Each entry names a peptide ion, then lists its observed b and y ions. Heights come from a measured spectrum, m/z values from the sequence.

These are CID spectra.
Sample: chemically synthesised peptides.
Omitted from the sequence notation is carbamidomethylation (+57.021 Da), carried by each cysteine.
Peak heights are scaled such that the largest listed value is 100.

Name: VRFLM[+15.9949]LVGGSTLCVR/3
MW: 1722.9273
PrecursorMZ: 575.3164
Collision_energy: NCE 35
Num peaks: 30
175.1190 6 y1
274.1874 6 y2
332.1860 3 b5++
368.1945 6 y6++
388.7280 31 b6++
396.7053 6 y7++
403.2452 6 b3
425.2160 25 y8++
434.2180 44 y3
438.2622 100 b7++
466.7729 28 b8++
474.7502 6 y9++
495.2837 31 b9++
516.3293 9 b4
531.2922 16 y10++
538.7997 34 b10++
547.3021 72 y4
589.3235 22 b11++
645.8655 53 b12++
648.3497 22 y5
663.3647 9 b5
725.8809 9 b13++
735.3818 12 y6
775.4151 28 b14++
776.4487 47 b6
792.4033 19 y7
849.4247 81 y8
875.5172 19 b7
932.5386 9 b8
989.5601 6 b9

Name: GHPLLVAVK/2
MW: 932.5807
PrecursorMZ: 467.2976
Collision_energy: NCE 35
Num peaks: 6
195.0876 38 b2
370.2574 2 y7++
642.4549 1 y6
688.4141 1 b7
739.5076 100 y7
787.4825 2 b8

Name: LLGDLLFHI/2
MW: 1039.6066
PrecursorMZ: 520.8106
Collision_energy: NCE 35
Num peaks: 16
227.1754 24 b2
269.1608 3 y2
284.1969 2 b3
399.2238 8 b4
416.2292 9 y3
455.2633 8 b8++
464.2686 12 y8++
512.3079 19 b5
529.3133 9 y4
625.3920 6 b6
642.3973 8 y5
757.4243 3 y6
772.4603 1 b7
814.4457 100 y7
909.5193 2 b8
927.5298 5 y8

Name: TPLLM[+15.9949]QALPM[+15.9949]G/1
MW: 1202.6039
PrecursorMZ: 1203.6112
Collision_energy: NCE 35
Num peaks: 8
572.3112 1 b5
700.3698 4 b6
771.4069 16 b7
779.3427 2 y7
884.4910 100 b8
892.4267 1 y8
981.5438 1 b9
1128.5792 7 b10

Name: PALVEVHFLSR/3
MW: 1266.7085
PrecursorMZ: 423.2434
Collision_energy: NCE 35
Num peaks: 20
169.0972 14 b2
262.1510 3 y2
282.1812 5 b3
330.1848 16 y5++
373.7134 22 b7++
375.2350 10 y3
379.7190 50 y6++
381.2496 3 b4
444.2403 9 y7++
447.2476 3 b8++
493.7745 32 y8++
510.2922 13 b5
522.3035 30 y4
550.3166 100 y9++
585.8351 60 y10++
609.3607 5 b6
659.3624 8 y5
746.4196 2 b7
758.4308 3 y6
887.4734 5 y7

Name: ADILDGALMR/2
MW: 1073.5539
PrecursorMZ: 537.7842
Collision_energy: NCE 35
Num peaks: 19
175.1190 5 y1
187.0713 4 b2
300.1554 36 b3
306.1594 19 y2
388.2102 2 y7++
413.2395 30 b4
419.2435 20 y3
444.7522 38 y8++
490.2806 9 y4
502.2657 4 y9++
528.2664 72 b5
547.3021 45 y5
585.2878 4 b6
656.3250 16 b7
662.3290 100 y6
769.4091 17 b8
775.4131 65 y7
888.4971 11 y8
900.4495 11 b9

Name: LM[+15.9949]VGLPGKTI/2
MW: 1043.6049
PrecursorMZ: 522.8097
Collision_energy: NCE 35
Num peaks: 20
233.1496 19 y2
261.1267 51 b2
343.2158 2 y7++
360.1952 29 b3
361.2445 15 y3
406.7386 2 b8++
417.2166 27 b4
418.2660 11 y4
457.2624 42 b9++
466.2677 57 y9++
515.3188 20 y5
530.3007 100 b5
627.3535 5 b6
628.4028 15 y6
684.3749 4 b7
685.4243 56 y7
784.4927 93 y8
812.4698 37 b8
913.5176 12 b9
931.5281 4 y9

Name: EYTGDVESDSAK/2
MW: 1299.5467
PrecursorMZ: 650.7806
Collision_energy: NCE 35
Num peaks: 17
218.1499 2 y2
293.1132 6 b2
305.1819 5 y3
394.1609 2 b3
420.2089 9 y4
504.7276 70 y10++
507.2409 49 y5
566.2093 3 b5
586.2593 3 y11++
636.2835 100 y6
665.2777 3 b6
735.3519 48 y7
794.3203 3 b7
850.3788 16 y8
907.4003 40 y9
996.3793 1 b9
1008.4480 36 y10

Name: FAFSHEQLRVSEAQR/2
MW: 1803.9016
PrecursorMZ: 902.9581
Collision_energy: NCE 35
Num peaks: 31
303.1775 2 y2
374.2146 55 y3
424.1903 5 b7++
453.2133 11 b4
479.7751 7 y8++
480.7323 7 b8++
503.2572 9 y4
543.8044 16 y9++
590.2722 39 b5
608.3256 11 y10++
651.8331 7 b11++
676.8551 18 y11++
689.3577 50 y6
716.3544 14 b12++
719.3148 52 b6
720.3711 30 y12++
751.8730 23 b13++
793.9053 30 y13++
815.9023 50 b14++
829.4239 36 y14++
845.4588 18 y7
847.3734 32 b7
958.5428 7 y8
960.4574 16 b8
1086.6014 41 y9
1116.5585 27 b9
1215.6270 16 b10
1302.6589 9 b11
1431.7015 100 b12
1502.7386 11 b13
1630.7972 59 b14

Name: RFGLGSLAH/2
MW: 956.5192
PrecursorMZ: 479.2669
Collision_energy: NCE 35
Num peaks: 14
156.0768 40 y1
227.1139 10 y2
340.1979 2 y3
361.1983 1 b3
366.2136 2 b7++
401.7321 2 b8++
427.2299 2 y4
474.2823 1 b4
531.3038 2 b5
618.3358 6 b6
654.3569 1 y7
731.4199 20 b7
801.4254 5 y8
802.4570 100 b8